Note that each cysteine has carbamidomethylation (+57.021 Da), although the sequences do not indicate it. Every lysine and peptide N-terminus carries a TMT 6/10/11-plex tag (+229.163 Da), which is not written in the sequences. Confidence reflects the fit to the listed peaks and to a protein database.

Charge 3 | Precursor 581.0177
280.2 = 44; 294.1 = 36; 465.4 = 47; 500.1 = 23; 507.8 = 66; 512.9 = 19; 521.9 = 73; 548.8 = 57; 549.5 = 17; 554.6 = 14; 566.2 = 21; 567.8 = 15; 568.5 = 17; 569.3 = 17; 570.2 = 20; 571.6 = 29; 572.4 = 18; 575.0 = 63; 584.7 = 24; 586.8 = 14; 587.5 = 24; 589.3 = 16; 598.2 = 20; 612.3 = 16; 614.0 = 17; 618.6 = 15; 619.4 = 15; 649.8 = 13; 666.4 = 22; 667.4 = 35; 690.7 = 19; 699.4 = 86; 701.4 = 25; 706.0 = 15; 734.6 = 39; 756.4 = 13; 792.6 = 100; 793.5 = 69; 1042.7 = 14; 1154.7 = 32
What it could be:
* KPTGSLPSPSGVR (98%)
Modifications: only the fixed ones
Formula: C71[13C]8H135N19[15N]2O22
Monoisotopic mass: 1740.0300 Da
Precursor mass error: +0.8 ppm
Share of listed intensity explained: 42%
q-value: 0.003
Order not fixed by the main ion series: P2-S5, P7-S8, P9-S10, V12-R13
Fragment ions:
| m/z | ion |
|---|---|
| 699.4 | y7 |
| 521.9 | b6(2+) |
| 575.0 | p-H2O(3+) |
| 465.4 | b5(2+) |
| 734.6 | b11(2+) |
| 294.1 | b1(2+) |
| 667.4 | b2-NH3 |
| 1154.7 | y12 |
| 587.5 | b1 |
| 666.4 | b2-H2O |
| 512.9 | b6-H2O(2+) |
| 614.0 | b8(2+) |
| 706.0 | b10(2+) |
| 1042.7 | b6 |

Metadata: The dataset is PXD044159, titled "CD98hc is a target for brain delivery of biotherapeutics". In terms of species, the sample is from Homo sapiens. Digestion enzyme: trypsin. Fragmentation by CID; spectra measured on Orbitrap Fusion. The fragment scans are low resolution (about ±0.5 m/z).